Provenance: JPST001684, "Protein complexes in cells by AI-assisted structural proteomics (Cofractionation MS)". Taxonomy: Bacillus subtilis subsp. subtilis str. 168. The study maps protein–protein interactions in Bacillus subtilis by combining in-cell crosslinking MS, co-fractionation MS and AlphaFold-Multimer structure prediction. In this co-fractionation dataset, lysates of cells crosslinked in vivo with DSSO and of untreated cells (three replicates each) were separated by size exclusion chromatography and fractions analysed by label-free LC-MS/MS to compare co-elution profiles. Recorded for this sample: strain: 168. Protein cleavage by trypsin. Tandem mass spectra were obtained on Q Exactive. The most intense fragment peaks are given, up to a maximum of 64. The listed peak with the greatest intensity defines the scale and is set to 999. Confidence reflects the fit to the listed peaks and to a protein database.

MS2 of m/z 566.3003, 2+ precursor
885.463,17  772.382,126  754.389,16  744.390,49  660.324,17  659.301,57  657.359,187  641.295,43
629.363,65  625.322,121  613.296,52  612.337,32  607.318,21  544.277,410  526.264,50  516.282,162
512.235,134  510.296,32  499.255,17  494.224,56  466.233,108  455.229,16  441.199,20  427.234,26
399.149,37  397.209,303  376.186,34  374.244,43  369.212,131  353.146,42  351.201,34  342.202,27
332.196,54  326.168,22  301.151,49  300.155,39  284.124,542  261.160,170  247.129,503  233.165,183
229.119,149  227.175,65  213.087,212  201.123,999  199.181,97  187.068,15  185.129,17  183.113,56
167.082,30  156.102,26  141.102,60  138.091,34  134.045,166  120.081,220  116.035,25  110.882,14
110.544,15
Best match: DLPDALFIID, 99%
Elemental formula: C53H82N10O17
Calculated mass: 1130.5859 Da
Error: +0.1 ppm
Organism: Bacillus subtilis
Neutral mass: 1130.586 Da
Termini: one end was not made by the enzyme
Stretches of unproven order: D1-L2
Interpreted peaks: y1-H2O (116.035) | imm. F (120.081) | y1 (134.045) | int(AL) (185.129) | int(II-CO) (199.181) | a2 (201.123) | int(PD) (213.087) | int(II) (227.175) | b2 (229.119) | int(LF-CO) (233.165) | y2 (247.129) | int(LF) (261.160) | int(PDA) (284.124) | int(DAL) (300.155) | b3 (326.168) | int(ALF) (332.196) | y3-H2O (342.202) | int(LFI) (374.244) | int(LPDA) (397.209) | b4 (441.199) | b5-H2O (494.224) | b5 (512.235) | int(PDALF) (544.277) | b6-H2O (607.318) | b6 (625.322) | int(PDALFI) (657.359) | a7 (744.390) | b7-H2O (754.389) | b7 (772.382) | b8 (885.463)